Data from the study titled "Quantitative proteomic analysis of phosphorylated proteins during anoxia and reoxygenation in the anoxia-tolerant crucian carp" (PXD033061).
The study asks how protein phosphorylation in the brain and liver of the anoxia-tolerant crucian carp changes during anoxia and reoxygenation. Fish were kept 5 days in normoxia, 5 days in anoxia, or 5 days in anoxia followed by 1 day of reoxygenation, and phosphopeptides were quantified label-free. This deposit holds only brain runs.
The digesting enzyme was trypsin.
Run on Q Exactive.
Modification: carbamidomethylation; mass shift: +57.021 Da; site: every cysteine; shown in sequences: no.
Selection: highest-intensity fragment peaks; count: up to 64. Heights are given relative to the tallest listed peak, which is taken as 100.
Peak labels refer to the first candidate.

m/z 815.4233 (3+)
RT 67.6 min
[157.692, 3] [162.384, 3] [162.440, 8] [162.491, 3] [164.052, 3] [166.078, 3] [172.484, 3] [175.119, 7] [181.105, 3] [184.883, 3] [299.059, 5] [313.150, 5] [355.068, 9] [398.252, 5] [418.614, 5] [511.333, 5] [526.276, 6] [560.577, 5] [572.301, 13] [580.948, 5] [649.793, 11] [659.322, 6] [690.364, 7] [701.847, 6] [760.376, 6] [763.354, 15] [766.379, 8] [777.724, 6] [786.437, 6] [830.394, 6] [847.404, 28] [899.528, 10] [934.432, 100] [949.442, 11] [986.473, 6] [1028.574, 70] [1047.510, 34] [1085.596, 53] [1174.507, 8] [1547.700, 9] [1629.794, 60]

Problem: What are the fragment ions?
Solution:
- y1, 175.119
- internal PSQ, 313.150
- b3, 398.252
- b4, 511.333
- y4, 572.301
- y5, 659.322
- b13-H2O++, 690.364
- y6, 760.376
- b7, 786.437
- y7-NH3, 830.394
- y7, 847.404
- b8, 899.528
- y8, 934.432
- b9, 1028.574
- y9, 1047.510
- b10, 1085.596

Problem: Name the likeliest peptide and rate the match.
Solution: RLQLSTSLEGPSQISSTSPYHR [99%]

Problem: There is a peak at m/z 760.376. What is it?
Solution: Peak at m/z 760.376, assigned y6: the last 6 residues (TSPYHR), charge 1+.

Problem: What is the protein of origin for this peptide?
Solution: Calcium/calmodulin-dependent protein kinase type 1-like (LOC113096995, A0A6P6PAQ0, Carassius auratus), residues 319 to 340.

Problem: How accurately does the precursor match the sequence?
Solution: m/z (calc) = 815.4225; error = +1.0 ppm.

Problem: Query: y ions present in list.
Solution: y1, y4, y5, y6, y7, y8 and y9.